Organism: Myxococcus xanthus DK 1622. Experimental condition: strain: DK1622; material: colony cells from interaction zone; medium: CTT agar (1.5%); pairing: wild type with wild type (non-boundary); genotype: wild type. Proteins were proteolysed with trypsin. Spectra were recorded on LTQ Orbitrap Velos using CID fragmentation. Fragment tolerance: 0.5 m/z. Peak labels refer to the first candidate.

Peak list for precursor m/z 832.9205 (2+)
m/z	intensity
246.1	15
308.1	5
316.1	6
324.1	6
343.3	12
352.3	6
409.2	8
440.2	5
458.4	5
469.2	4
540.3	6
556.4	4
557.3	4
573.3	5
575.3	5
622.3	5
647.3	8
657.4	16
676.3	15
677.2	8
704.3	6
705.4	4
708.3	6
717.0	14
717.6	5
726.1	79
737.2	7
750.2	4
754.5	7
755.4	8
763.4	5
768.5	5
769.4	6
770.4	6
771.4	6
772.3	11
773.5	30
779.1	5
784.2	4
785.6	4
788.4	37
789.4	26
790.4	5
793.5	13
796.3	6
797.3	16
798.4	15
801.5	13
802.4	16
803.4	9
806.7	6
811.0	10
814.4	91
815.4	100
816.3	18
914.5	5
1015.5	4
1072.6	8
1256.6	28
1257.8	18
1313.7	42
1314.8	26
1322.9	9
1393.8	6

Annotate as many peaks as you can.
y3	343.3
y5	573.3
y7	815.4
y8	914.5
y9	1015.5
y10	1072.6
y12	1256.6
y13	1313.7
y13(2+)	657.4
y14(2+)	726.1
b3	352.3
b4	409.2
y5-NH3	556.4
y14-H2O(2+)	717.0
b6-H2O	575.3
a7	622.3
y7 13C	816.3
y12 13C	1257.8
y13 13C	1314.8

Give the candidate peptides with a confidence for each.
LTHGPSGTVNQTEAPR (prob. 99%)

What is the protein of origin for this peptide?
OsmC/Ohr family protein (MXAN_2740, Q1D8R6), residues 25 to 40.